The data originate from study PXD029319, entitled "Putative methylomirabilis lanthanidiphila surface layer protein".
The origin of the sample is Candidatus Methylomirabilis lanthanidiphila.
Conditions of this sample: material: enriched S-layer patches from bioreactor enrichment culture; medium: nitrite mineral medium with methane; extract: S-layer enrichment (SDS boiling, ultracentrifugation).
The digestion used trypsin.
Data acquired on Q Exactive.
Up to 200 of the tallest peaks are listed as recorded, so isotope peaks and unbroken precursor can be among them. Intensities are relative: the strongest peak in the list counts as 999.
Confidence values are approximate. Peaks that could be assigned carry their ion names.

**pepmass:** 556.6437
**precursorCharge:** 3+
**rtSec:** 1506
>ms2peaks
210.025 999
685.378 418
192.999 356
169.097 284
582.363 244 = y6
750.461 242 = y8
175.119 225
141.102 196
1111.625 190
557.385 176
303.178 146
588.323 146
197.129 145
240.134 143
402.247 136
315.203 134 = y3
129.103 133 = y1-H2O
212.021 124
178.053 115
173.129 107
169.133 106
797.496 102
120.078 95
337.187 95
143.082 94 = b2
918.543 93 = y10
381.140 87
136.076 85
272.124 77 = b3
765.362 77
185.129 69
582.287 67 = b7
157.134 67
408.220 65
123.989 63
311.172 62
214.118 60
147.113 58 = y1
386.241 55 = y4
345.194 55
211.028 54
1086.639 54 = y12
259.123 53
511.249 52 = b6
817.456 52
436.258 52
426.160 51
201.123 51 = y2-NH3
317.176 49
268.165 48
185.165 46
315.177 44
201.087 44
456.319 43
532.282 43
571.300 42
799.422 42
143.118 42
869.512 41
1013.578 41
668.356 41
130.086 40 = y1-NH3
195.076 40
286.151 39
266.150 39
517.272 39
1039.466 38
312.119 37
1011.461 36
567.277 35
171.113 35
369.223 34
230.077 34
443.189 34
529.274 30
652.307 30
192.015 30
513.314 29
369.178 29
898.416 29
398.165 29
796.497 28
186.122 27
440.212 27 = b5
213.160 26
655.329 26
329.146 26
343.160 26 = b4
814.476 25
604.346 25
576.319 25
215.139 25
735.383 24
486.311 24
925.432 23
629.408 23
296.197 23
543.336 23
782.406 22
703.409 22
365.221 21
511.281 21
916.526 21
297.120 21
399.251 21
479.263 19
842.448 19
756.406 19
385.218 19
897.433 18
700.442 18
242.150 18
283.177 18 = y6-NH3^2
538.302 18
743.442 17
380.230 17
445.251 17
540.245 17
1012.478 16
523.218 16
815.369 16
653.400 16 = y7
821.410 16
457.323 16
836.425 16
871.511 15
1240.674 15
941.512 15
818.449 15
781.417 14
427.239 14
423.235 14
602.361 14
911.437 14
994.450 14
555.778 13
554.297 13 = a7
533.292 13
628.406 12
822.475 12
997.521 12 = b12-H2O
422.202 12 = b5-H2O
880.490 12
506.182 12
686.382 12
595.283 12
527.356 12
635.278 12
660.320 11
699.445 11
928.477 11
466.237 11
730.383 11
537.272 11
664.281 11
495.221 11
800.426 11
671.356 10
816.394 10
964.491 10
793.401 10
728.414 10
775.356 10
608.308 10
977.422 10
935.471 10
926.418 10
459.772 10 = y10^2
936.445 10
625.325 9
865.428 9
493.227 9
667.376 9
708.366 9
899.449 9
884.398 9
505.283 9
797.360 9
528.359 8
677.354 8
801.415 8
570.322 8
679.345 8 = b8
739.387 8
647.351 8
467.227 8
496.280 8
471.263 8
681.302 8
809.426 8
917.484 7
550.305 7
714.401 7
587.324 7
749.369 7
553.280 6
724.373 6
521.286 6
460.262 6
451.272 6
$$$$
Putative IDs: {"AAEAPAAPAPAPAPVAPAK": "99%"}
Monoisotopic mass: 1666.9043 Da
Bonds covered: 14 of 18
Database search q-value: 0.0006
From protein: Histone (MELA_02465, A0A564ZL73)
Protein positions: 65-83
Protein's organism: Candidatus Methylomirabilis
Residues the ladder does not order: P10-A11, P14-V15, P17-A18